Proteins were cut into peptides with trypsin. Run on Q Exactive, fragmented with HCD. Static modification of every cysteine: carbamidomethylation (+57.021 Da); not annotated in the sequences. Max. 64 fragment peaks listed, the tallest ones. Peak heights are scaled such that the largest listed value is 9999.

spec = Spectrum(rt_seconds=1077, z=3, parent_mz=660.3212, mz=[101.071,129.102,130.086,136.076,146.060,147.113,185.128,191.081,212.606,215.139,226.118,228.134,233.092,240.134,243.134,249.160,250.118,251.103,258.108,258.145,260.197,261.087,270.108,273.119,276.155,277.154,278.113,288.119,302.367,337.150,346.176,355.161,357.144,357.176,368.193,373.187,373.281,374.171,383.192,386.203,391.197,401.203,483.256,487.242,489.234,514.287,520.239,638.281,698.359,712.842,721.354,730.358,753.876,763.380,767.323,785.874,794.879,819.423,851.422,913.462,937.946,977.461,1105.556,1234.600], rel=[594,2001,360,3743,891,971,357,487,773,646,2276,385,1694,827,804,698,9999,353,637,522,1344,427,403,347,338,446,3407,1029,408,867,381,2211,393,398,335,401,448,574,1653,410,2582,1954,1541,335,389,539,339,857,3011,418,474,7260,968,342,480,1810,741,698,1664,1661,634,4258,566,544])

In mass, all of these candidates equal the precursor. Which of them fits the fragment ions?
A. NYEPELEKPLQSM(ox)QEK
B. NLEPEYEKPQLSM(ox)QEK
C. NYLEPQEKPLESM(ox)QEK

C, peptide NYLEPQEKPLESM(ox)QEK. b and y ion matches: 5 for A, 5 for B and 14 for C.

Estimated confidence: 0.99
Identified fragments:
imm Q: 101.071
y1-H2O: 129.102
y1-NH3: 130.086
imm Y: 136.076
y1: 147.113
int. LE-CO: 215.139
int. PQ: 226.118
int. LE: 243.134
int. YL-CO: 249.160
a2: 250.118
int. QE: 258.108
y2-H2O: 258.145
b2-NH3: 261.087
y2: 276.155
int. YL: 277.154
b2: 278.113
int. EPQ-H2O: 337.150
int. EPQ: 355.161
b3-H2O: 373.187
b3-NH3: 374.171
y3-H2O: 386.203
b3: 391.197
int. PQEK: 483.256
y8++: 489.234
b4: 520.239
y5: 638.281
y12-CH4SO++: 698.359
y12-H2O++: 721.354
y12++: 730.358
y6: 767.323
y13-H2O++: 785.874
y13++: 794.879
y14-CH4SO++: 819.423
y14++: 851.422
y8-CH4SO: 913.462
y8: 977.461
y9: 1105.556
y10: 1234.600